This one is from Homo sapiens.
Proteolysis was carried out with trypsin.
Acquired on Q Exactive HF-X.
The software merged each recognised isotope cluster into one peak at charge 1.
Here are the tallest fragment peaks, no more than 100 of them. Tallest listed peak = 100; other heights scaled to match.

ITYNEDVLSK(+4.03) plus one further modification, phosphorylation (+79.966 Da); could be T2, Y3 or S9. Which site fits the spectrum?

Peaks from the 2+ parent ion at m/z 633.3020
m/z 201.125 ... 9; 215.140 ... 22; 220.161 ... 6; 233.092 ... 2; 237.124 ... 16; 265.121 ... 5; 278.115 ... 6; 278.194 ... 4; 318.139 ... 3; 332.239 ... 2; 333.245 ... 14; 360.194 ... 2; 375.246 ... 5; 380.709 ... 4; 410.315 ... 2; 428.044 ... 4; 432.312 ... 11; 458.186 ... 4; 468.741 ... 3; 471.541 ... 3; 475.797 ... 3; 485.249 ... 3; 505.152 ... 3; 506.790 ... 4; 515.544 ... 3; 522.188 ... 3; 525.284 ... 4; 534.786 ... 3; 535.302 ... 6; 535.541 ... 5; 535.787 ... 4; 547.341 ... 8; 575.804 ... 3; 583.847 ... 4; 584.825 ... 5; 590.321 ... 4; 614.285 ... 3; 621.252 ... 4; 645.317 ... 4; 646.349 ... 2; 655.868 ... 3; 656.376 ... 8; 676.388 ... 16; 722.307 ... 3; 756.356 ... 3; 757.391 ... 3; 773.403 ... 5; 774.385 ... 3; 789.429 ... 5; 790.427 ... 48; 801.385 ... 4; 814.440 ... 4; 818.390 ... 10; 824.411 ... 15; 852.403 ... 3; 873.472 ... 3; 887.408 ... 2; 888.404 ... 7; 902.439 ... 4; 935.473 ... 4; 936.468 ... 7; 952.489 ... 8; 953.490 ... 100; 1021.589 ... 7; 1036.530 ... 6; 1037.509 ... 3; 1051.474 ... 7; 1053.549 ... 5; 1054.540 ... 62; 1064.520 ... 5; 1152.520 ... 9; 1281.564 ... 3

The modification is assigned to S9: ITYNEDVLS(+79.97)K(+4.03). S9, not Y3, is consistent with y2 at 318.139, y5 at 645.317 and y7 at 888.404. The modification must be on S9, not on T2, to fit b2 at 215.140, y7 at 888.404 and y8 at 1051.474.

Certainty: 0.99
Annotated peaks:
318.14: y2
645.32: y5
888.40: y7
1051.47: y8
1152.52: y9
215.14: b2
220.16: y2-H3PO4
333.25: y3-H3PO4
432.31: y4-H3PO4
547.34: y5-H3PO4
676.39: y6-H3PO4
756.36: y6-H2O
790.43: y7-H3PO4
953.49: y8-H3PO4
1054.54: y9-H3PO4
360.19: b3-H2O
237.12: internal-TY-CO
265.12: internal-TY
278.12: internal-YN
522.19: internal-YNED